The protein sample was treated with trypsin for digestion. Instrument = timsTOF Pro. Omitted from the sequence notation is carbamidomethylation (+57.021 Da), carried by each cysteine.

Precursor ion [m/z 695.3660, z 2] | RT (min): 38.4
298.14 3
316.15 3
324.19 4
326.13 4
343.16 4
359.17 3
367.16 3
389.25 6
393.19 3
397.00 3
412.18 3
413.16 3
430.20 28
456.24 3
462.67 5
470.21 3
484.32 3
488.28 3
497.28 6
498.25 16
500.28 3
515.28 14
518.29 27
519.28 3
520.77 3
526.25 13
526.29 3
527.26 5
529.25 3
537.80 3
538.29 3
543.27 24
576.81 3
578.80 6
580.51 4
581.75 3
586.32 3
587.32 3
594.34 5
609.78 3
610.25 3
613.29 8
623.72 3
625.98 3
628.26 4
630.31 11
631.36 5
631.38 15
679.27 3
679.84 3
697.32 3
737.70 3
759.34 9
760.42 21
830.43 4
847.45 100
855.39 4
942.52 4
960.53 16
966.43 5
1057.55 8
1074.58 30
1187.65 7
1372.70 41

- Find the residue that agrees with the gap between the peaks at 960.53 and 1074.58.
  It works out to 114.05, which fits asparagine (N) (residue mass 114.04).

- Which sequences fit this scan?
  SDLNLSQ(deam)IETIR
Certainty: very high, 99%

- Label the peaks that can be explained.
  b3-H2O 298.14 | b3 316.15 | y3 389.25 | b4-H2O 412.18 | b4-NH3 413.16 | b4 430.20 | DLNL internal 456.24 | y4-H2O 500.28 | a5 515.28 | y4 518.29 | b5-NH3 526.25 | y9++ 537.80 | b5 543.27 | y10++ 594.34 | b6-NH3 613.29 | b6 630.31 | y5 631.38 | b7 759.34 | y6 760.42 | y7-NH3 830.43 | y7 847.45 | b8-NH3 855.39 | y8-H2O 942.52 | y8 960.53 | y9-NH3 1057.55 | y9 1074.58 | y10 1187.65

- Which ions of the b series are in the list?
  b3, b4, b5, b6 and b7.

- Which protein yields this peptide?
  TonB-dependent receptor (CCNA_03249, A0A0H3CBW4), residues 150 to 161; the same sequence is also encoded elsewhere (other genes: 1).